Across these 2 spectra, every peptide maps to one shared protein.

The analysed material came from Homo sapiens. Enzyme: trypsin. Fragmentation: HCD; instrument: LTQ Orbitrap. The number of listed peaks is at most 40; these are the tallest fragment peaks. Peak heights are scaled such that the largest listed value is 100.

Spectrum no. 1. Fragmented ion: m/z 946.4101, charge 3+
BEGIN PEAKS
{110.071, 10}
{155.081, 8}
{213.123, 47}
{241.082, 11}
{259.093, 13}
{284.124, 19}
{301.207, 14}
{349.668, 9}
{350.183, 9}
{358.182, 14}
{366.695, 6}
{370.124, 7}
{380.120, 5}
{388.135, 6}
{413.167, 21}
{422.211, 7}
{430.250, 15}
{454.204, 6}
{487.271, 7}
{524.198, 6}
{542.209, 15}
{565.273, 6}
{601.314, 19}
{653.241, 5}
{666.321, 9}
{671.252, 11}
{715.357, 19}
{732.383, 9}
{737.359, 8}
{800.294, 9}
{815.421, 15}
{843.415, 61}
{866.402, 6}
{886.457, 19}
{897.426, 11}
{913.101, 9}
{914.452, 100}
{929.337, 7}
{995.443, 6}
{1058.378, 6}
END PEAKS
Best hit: (tmt)-AEGNNQAPGEEEEEEEEATNTHPP
How sure: confident
Alternatives: none
Fragment ions: 213.123 = y2, 350.183 = y3, 565.273 = y5, 666.321 = y6, 737.359 = y7, 866.402 = y8, 995.443 = y9, 301.207 = b1, 430.250 = b2, 487.271 = b3, 601.314 = b4, 715.357 = b5, 843.415 = b6, 914.452 = b7, 897.426 = b7-NH3, 815.421 = a6, 886.457 = a7, 155.081 = int(PG), 241.082 = int(EE-H2O), 259.093 = int(EE), 284.124 = int(PGE), 370.124 = int(EEE-H2O), 388.135 = int(EEE), 413.167 = int(PGEE), 454.204 = int(TNTH), 542.209 = int(PGEEE), 671.252 = int(PGEEEE), 110.071 = Imm-H

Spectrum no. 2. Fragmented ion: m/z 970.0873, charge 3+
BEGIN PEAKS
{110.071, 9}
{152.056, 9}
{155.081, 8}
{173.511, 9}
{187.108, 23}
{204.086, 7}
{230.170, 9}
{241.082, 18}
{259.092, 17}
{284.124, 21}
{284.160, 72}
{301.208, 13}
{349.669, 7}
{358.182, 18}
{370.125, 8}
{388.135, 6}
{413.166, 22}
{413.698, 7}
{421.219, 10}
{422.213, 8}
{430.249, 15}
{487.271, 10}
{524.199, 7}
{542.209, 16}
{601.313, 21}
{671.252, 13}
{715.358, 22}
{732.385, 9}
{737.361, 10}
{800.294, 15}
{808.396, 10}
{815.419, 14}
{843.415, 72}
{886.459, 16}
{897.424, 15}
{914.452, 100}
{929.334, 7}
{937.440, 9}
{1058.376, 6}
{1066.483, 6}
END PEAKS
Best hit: (tmt)-AEGNNQAPGEEEEEEEEATNTHPPA
How sure: confident
Alternatives: none
Fragment ions: 187.108 = y2, 284.160 = y3, 421.219 = y4, 737.361 = y7, 808.396 = y8, 937.440 = y9, 1066.483 = y10, 301.208 = b1, 430.249 = b2, 487.271 = b3, 601.313 = b4, 715.358 = b5, 843.415 = b6, 914.452 = b7, 897.424 = b7-NH3, 815.419 = a6, 886.459 = a7, 155.081 = int(PG), 241.082 = int(EE-H2O), 259.092 = int(EE), 284.124 = int(PGE), 370.125 = int(EEE-H2O), 388.135 = int(EEE), 413.166 = int(PGEE), 542.209 = int(PGEEE), 671.252 = int(PGEEEE), 110.071 = Imm-H, 230.170 = tag ion

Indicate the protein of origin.
Chromogranin-A (CHGA, P10645).

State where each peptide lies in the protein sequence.
AEGNNQAPGEEEEEEEEATNTHPP (163-186), AEGNNQAPGEEEEEEEEATNTHPPA (163-187).

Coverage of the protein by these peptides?
5%, that is 25 of 457 residues.